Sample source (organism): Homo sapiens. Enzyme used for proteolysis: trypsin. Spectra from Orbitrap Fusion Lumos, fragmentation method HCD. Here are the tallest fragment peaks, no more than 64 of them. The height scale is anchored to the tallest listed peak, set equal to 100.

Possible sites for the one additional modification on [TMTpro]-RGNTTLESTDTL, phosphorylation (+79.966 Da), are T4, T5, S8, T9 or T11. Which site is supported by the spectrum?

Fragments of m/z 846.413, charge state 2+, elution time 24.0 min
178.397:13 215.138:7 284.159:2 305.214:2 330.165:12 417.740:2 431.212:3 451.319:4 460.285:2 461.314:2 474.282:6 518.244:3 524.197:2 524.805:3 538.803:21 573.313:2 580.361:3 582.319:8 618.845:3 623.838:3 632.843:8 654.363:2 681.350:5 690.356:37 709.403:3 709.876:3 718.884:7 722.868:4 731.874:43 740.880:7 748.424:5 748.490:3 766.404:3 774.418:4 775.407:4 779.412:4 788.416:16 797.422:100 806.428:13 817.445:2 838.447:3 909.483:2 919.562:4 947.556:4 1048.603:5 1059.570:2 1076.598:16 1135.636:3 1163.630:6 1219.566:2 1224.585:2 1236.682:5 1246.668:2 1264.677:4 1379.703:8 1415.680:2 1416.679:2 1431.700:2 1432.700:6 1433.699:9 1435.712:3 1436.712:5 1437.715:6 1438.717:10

A fit to b9^2 at 632.843, b10^2 at 690.356 and b10 at 1379.703 is obtained with T11 and not with T9. For b9^2 at 632.843, b10^2 at 690.356 and b10 at 1379.703, T11 gives a match and placement on S8 gives none. T11 accounts for b7^2 at 538.803, b10^2 at 690.356 and b7 at 1076.598, which T5 cannot do. The site of modification is T11; the peptide is [TMTpro]-RGNTTLESTDT[Phospho]L.

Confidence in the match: firm
Labelled peaks:
461.314 → b1
947.556 → b6
474.282 → b6^2
1076.598 → b7
538.803 → b7^2
1163.630 → b8
582.319 → b8^2
1264.677 → b9
632.843 → b9^2
1379.703 → b10
690.356 → b10^2
215.138 → y2-H3PO4
330.165 → y3-H3PO4
431.212 → y4-H3PO4
518.244 → y5-H3PO4
817.445 → b5-NH3
1059.570 → b7-NH3
573.313 → b8-H2O^2
1246.668 → b9-H2O
623.838 → b9-H2O^2
681.350 → b10-H2O^2
731.874 → b11-H3PO4^2
919.562 → a6
1048.603 → a7
1135.636 → a8
1236.682 → a9
797.422 → prec-H3PO4^2
305.214 → cleaved tag